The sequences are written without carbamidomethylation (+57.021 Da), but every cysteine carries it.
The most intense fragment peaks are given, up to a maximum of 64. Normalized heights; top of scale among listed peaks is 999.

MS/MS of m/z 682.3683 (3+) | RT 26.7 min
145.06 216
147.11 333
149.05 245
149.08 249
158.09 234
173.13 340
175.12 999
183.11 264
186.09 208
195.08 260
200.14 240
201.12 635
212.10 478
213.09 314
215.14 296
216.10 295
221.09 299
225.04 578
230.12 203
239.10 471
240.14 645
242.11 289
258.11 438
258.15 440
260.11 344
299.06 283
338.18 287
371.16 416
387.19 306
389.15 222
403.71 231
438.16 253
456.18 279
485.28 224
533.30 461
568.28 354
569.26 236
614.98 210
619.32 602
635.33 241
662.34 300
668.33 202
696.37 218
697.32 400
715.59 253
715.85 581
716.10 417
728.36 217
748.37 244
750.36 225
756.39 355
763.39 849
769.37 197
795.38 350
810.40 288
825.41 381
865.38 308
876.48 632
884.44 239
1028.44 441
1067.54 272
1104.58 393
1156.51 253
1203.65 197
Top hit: QENTIKQVEVLTEKEEK, 99%
Mods: none
Calculated monoisotopic mass: 2044.0688 Da
Precursor error: +7.0 ppm
Intensity explained: 28%
Bonds covered: 8 of 16
Measured neutral mass: 2044.083 Da
Order not fixed by the main ion series: Q1-E2, N3-Q7, E9-V10, K14-E16
Annotation:
145.06 216 unknown
147.11 333 y1
149.05 245 unknown
149.08 249 unknown
158.09 234 unknown
173.13 340 unknown
175.12 999 unknown
183.11 264 unknown
186.09 208 unknown
195.08 260 unknown
200.14 240 unknown
201.12 635 unknown
212.10 478 unknown
213.09 314 unknown
215.14 296 unknown
216.10 295 unknown
221.09 299 unknown
225.04 578 unknown
230.12 203 a2
239.10 471 unknown
240.14 645 unknown
242.11 289 unknown
258.11 438 b2
258.15 440 y2-H2O
260.11 344 unknown
299.06 283 unknown
338.18 287 unknown
371.16 416 unknown
387.19 306 y3-H2O
389.15 222 unknown
403.71 231 unknown
438.16 253 unknown
456.18 279 b4-NH3
485.28 224 internal KQVE
533.30 461 y4
568.28 354 b5-H2O
569.26 236 b5-NH3
614.98 210 unknown
619.32 602 unknown
635.33 241 unknown
662.34 300 y5
668.33 202 unknown
696.37 218 b6-H2O
697.32 400 unknown
715.59 253 unknown
715.85 581 unknown
716.10 417 unknown
728.36 217 unknown
748.37 244 unknown
750.36 225 unknown
756.39 355 unknown
763.39 849 y6
769.37 197 unknown
795.38 350 unknown
810.40 288 unknown
825.41 381 b7-NH3
865.38 308 unknown
876.48 632 y7
884.44 239 unknown
1028.44 441 unknown
1067.54 272 unknown
1104.58 393 y9
1156.51 253 unknown
1203.65 197 y10

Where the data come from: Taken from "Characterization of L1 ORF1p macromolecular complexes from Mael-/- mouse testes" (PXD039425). The origin of the sample is Mus musculus. The sample: strain: C57BL/6; material: testis extract; genotype: Mael knockout; time: 3 months of age; treatment: anti-ORF1p immunoprecipitation; rnase treatment: none. The peptides come from proteins digested with trypsin. The measurements used Q Exactive as the mass spectrometer and HCD for fragmentation.